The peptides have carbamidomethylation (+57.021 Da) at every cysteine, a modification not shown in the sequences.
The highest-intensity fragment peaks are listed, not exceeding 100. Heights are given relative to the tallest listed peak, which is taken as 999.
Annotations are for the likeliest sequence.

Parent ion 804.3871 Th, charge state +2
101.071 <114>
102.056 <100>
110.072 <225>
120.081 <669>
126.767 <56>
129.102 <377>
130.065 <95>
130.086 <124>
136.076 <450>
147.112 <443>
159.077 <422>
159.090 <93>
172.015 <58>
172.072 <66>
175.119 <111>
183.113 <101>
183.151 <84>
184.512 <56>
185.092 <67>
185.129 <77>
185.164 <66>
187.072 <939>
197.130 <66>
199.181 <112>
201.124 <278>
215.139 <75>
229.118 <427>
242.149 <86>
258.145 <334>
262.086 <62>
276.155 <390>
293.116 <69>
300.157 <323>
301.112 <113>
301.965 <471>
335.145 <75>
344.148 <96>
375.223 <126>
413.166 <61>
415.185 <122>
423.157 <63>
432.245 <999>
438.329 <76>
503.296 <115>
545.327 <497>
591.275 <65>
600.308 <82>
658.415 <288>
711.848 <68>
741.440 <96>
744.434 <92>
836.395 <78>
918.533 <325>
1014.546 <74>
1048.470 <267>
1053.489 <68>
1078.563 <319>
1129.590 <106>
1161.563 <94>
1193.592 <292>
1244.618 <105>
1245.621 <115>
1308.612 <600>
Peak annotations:
- 147.112: y1
- 276.155: y2
- 375.223: y3
- 432.245: y4
- 545.327: y5
- 658.415: y6
- 918.533: y8
- 1078.563: y9
- 1193.592: y10
- 1308.612: y11
- 187.072: b2
- 300.157: b3
- 415.185: b4
- 129.102: y1-H2O
- 130.086: y1-NH3
- 258.145: y2-H2O
- 1129.590: y10-CH4SO
- 1244.618: y11-CH4SO
- 159.077: a2
- 185.129: int. AL
- 201.124: int. LD-CO
- 229.118: int. LD
- 344.148: int. LDD
- 102.056: imm(E)
- 1245.621: y11-CH4SO+i
Proposed peptides:
1) DALDDCLM[Oxidation]ILGVEK (firm)
PTMs: oxidation on M8
Calculated monoisotopic mass: 1606.7582 Da
Precursor error: +0.9 ppm
Bond coverage: 11 of 13
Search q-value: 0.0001
Precursor neutral mass: 1606.760 Da

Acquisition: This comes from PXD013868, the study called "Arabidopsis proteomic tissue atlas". Taxon: Arabidopsis thaliana. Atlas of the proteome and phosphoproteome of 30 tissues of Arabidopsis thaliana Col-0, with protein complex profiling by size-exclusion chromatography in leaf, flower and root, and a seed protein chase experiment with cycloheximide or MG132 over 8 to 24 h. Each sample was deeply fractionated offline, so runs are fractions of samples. Conditions of this sample: strain: Columbia-0; genotype: wild type. The peptides come from proteins digested with trypsin. Tandem mass spectra were obtained on Q Exactive HF by means of HCD fragmentation.